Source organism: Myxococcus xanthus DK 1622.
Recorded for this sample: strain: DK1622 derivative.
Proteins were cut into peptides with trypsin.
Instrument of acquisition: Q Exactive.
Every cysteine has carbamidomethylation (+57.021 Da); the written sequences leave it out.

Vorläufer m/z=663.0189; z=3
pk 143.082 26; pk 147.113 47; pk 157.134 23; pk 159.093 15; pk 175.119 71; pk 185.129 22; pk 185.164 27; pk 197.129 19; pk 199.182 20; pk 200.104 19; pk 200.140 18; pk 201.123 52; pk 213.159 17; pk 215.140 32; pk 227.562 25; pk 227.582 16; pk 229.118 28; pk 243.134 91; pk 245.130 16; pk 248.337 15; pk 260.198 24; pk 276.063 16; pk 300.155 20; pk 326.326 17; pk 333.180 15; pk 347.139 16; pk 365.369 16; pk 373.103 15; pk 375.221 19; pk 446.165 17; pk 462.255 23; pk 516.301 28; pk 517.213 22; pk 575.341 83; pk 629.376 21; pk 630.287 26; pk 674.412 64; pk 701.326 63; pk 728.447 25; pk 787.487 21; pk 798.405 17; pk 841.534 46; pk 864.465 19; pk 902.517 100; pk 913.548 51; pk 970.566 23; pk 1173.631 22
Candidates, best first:
1) AACDVLALDGVDLVISDLK [0.99]
Chemical formula: C86H147N21O30S
Monoisotopic mass: 1986.0343 Da
Intensity explained: 39%
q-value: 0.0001
Protein match: Pilin regulatory protein PilR (pilR, Q1D0A2)
Position in protein: 47-65
Precursor neutral mass: 1986.035 Da
Residues the ladder does not order: C3-V5, D9-V11
Peak annotations: y8 = 902.517 | y5 = 575.341 | y6 = 674.412 | b7 = 701.326 | y1 = 147.113 | b6 = 630.287 | b2 = 143.082 | y2 = 260.198 | y4 = 462.255 | b5 = 517.213 | y11 = 1173.631 | y7 = 787.487 | int(ALD) = 300.155 | y3 = 375.221